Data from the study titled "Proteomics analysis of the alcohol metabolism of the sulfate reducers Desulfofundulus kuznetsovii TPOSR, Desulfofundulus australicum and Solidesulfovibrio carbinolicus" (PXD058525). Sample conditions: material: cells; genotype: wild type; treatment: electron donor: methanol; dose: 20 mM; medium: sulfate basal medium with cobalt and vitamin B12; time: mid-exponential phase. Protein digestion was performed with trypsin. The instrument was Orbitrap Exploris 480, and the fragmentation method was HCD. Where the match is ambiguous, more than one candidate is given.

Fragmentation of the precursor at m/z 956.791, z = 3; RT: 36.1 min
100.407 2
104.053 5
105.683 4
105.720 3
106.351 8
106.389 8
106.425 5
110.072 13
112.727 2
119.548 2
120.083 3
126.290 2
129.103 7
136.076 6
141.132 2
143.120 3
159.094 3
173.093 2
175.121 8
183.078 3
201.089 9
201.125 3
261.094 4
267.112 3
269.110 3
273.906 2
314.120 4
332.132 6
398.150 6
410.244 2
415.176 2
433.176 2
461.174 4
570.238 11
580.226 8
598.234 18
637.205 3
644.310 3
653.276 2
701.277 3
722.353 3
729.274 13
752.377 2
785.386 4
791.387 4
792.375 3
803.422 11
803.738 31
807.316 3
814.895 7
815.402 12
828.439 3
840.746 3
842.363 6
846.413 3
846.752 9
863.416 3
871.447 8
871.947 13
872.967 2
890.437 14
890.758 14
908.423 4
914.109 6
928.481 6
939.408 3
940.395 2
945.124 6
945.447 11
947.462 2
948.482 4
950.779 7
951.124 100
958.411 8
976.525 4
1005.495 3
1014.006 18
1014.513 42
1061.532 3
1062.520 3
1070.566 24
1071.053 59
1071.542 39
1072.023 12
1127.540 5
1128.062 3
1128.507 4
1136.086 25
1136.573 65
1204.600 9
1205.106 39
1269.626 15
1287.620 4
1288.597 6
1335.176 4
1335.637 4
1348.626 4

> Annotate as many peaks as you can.
y1 +R 175.121 | y7 785.386 | y11 1287.620 | y11^2 644.310 | y12^2 +R 722.353 | y14^2 +GQ 814.895 | y15^2 +L 871.447 | y18^2 +DGI 1014.006 | y19^2 +L 1070.566 | y20^2 +M 1136.086 | y21^2 +H 1204.600 | b2 +EA 201.089 | b3 +M 332.132 | b4 +E 461.174 | b5 +H 598.234 | b6 +M 729.274 | b7 +L 842.363 | b14^2 791.387 | y18-NH3^2 1005.495 | y19-H2O^2 1061.532 | y20-NH3^2 1127.540 | b2-H2O 183.078 | b3-H2O 314.120 | b5-H2O 580.226 | a2 173.093 | a4 433.176 | a5 570.238 | a6 701.277 | precursor-H2O^3 950.779 | precursor-NH3^3 951.124 | internal MEH 398.150 | immonium M 104.053 | immonium H 110.072 | immonium F 120.083 | y14^2 iso1 815.402 | y15^2 iso1 871.947 | y18^2 iso1 1014.513

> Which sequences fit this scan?
EAMEHMLDGILGQRPEFEISGHSER
P(correct): 0.99

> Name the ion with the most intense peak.
m/z 951.124: precursor-NH3^3, the whole peptide after loss of ammonia.

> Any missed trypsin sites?
No site was missed.

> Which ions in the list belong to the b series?
b2, b3, b4, b5, b6, b7 and b14.

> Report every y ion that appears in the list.
y1, y7, y11, y12, y14, y15, y18, y19, y20 and y21.